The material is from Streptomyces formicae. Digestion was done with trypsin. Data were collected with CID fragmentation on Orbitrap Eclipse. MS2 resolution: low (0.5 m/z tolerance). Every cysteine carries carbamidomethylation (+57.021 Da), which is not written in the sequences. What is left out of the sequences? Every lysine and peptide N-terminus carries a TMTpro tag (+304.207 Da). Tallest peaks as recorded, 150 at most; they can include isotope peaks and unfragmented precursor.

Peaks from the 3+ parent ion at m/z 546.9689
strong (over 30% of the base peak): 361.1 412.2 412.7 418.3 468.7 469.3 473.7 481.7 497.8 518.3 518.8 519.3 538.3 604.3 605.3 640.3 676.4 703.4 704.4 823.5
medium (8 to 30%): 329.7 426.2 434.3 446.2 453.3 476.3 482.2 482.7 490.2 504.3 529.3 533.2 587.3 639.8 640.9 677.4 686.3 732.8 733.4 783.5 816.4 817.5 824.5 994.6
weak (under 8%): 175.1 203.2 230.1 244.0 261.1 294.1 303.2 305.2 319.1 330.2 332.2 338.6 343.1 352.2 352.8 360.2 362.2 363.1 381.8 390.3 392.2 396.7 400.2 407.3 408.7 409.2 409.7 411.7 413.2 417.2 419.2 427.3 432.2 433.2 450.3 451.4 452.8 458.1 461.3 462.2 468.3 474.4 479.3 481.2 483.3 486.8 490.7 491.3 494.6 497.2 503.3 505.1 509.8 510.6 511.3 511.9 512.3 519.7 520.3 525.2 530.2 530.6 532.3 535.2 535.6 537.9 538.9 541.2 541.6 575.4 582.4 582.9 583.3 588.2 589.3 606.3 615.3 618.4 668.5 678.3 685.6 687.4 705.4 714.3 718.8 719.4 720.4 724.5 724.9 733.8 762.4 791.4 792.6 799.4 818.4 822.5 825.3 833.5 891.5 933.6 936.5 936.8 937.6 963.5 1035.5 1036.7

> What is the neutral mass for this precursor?
Mass (neutral) 1637.885 Da, computed as (m/z − 1.00728) × 3.

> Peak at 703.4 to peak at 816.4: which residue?
The residue mass of leucine or isoleucine (L/I) is 113.1, which matches the gap of 113.0.

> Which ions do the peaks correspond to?
175.1 is y1 | 361.1 is y2 | 362.2 is y2 isotope | 412.7 is b5^2+ | 468.7 is b6^2+ | 482.2 is y7^2+ | 490.2 is y3 | 518.3 is b2 or b7^2+ | 587.3 is b3-H2O or y4-NH3 | 604.3 is y4 | 640.3 is b9^2+ | 676.4 is b4 | 677.4 is b4 isotope | 686.3 is y5-NH3 | 687.4 is y5-NH3 isotope | 703.4 is y5 | 733.4 is b10^2+ | 816.4 is y6 | 817.5 is y6 isotope | 823.5 is b5 | 824.5 is b5 isotope | 936.5 is b6 | 963.5 is y7

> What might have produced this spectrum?
NVSAFLVNEWR (99%)